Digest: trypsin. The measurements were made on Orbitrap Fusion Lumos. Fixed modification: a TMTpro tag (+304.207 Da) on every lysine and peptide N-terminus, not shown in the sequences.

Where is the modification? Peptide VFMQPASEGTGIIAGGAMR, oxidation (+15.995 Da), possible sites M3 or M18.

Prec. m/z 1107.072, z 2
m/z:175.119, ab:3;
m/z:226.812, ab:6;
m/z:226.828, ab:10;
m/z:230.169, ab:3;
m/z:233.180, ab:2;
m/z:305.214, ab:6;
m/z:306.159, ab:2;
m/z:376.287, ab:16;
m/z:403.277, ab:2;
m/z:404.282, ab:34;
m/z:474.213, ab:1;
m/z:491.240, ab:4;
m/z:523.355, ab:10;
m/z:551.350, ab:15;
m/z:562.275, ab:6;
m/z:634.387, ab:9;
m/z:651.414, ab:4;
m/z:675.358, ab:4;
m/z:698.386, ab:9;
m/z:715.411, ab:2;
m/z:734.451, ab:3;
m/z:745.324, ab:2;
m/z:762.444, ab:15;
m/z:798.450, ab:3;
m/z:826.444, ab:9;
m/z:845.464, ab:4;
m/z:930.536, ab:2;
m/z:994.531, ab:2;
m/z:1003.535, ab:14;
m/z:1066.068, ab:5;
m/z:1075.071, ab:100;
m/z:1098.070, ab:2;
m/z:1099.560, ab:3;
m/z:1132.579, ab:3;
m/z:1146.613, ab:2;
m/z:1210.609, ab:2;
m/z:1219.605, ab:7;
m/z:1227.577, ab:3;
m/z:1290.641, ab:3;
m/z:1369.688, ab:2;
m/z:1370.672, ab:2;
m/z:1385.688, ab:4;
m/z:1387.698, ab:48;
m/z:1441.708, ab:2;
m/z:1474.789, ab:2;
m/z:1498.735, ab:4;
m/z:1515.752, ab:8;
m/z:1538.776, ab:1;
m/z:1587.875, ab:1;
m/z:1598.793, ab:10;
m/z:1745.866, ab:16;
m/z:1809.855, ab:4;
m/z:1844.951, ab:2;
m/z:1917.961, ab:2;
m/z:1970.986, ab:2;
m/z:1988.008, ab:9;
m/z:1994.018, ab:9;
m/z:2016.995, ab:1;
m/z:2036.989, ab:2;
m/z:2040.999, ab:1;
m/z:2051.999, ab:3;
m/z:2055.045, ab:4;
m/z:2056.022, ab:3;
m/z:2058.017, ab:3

Site assignment: M3 (VFM(+15.99)QPASEGTGIIAGGAMR). Modification at M3 explains b4 at 826.444, y11 at 1003.535 and y15 at 1387.698; modification at M18 does not.

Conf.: near certain, 99%
Annotated peaks:
175.12,y1
306.16,y2
491.24,y5
562.28,y6
675.36,y7
845.46,y9
1003.54,y11
1132.58,y12
1219.61,y13
1290.64,y14
1387.70,y15
1515.75,y16
1809.86,y18
404.28,b1
551.35,b2
698.39,b3
826.44,b4
994.53,b6
1210.61,b8
1538.78,b12
474.21,y5-NH3
1369.69,y15-H2O
1370.67,y15-NH3
1498.74,y16-NH3
1598.79,y17-CH4SO
1745.87,y18-CH4SO
634.39,b3-CH4SO
762.44,b4-CH4SO
930.54,b6-CH4SO
1146.61,b8-CH4SO
1474.79,b12-CH4SO
1587.88,b13-CH4SO
376.29,a1
523.36,a2
798.45,a4
1075.07,precursor-CH4SO^2
1098.07,precursor-H2O^2
305.21,intact tag